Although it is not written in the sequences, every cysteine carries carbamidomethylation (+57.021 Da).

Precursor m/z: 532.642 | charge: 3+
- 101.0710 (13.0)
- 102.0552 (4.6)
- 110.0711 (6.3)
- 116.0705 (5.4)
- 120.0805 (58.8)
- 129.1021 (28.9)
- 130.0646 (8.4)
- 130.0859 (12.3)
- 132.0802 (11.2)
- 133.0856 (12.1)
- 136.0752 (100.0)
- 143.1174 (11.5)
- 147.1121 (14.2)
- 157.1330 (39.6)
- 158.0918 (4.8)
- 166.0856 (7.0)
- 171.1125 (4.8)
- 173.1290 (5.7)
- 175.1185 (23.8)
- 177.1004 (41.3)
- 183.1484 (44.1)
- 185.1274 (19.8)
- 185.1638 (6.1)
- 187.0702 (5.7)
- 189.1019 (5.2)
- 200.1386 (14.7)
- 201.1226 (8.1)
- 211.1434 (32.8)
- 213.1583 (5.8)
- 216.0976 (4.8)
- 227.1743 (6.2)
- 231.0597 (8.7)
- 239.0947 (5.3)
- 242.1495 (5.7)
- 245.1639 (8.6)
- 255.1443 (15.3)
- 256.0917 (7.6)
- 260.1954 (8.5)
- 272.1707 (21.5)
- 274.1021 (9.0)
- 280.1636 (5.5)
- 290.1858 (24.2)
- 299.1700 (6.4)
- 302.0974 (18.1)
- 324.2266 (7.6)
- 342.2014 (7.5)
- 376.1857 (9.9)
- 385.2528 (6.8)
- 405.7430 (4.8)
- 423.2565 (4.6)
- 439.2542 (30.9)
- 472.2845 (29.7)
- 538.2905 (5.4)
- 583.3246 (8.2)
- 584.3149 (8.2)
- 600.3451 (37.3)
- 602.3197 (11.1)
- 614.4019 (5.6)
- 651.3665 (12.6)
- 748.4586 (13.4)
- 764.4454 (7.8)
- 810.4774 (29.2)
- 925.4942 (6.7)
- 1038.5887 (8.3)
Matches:
#1 ALYPLLDPLQSLPR (confidence 99%)
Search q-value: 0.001 | Measured neutral mass: 1594.904 Da | Residues the ladder does not order: A1-L2, Y3-L5, P8-L9
Interpreted peaks:
- 101.0710 (13.0) <Imm-Q>
- 102.0552 (4.6) <?>
- 110.0711 (6.3) <?>
- 116.0705 (5.4) <?>
- 120.0805 (58.8) <?>
- 129.1021 (28.9) <?>
- 130.0646 (8.4) <?>
- 130.0859 (12.3) <?>
- 132.0802 (11.2) <?>
- 133.0856 (12.1) <?>
- 136.0752 (100.0) <Imm-Y>
- 143.1174 (11.5) <?>
- 147.1121 (14.2) <?>
- 157.1330 (39.6) <a(2)>
- 158.0918 (4.8) <y(1)-NH3>
- 166.0856 (7.0) <?>
- 171.1125 (4.8) <?>
- 173.1290 (5.7) <?>
- 175.1185 (23.8) <y(1)>
- 177.1004 (41.3) <?>
- 183.1484 (44.1) <?>
- 185.1274 (19.8) <b(2)>
- 185.1638 (6.1) <?>
- 187.0702 (5.7) <?>
- 189.1019 (5.2) <?>
- 200.1386 (14.7) <?>
- 201.1226 (8.1) <?>
- 211.1434 (32.8) <?>
- 213.1583 (5.8) <?>
- 216.0976 (4.8) <?>
- 227.1743 (6.2) <?>
- 231.0597 (8.7) <?>
- 239.0947 (5.3) <?>
- 242.1495 (5.7) <?>
- 245.1639 (8.6) <?>
- 255.1443 (15.3) <y(2)-NH3>
- 256.0917 (7.6) <?>
- 260.1954 (8.5) <?>
- 272.1707 (21.5) <y(2)>
- 274.1021 (9.0) <?>
- 280.1636 (5.5) <?>
- 290.1858 (24.2) <?>
- 299.1700 (6.4) <?>
- 302.0974 (18.1) <?>
- 324.2266 (7.6) <internal PLL>
- 342.2014 (7.5) <internal LLD>
- 376.1857 (9.9) <?>
- 385.2528 (6.8) <y(3)>
- 405.7430 (4.8) <y(7)++>
- 423.2565 (4.6) <?>
- 439.2542 (30.9) <internal PLLD>
- 472.2845 (29.7) <y(4)>
- 538.2905 (5.4) <?>
- 583.3246 (8.2) <?>
- 584.3149 (8.2) <?>
- 600.3451 (37.3) <y(5)>
- 602.3197 (11.1) <?>
- 614.4019 (5.6) <?>
- 651.3665 (12.6) <?>
- 748.4586 (13.4) <?>
- 764.4454 (7.8) <?>
- 810.4774 (29.2) <y(7)>
- 925.4942 (6.7) <y(8)>
- 1038.5887 (8.3) <y(9)>

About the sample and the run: Proteolysis: trypsin. Instrument: Q Exactive HF; fragmentation: HCD.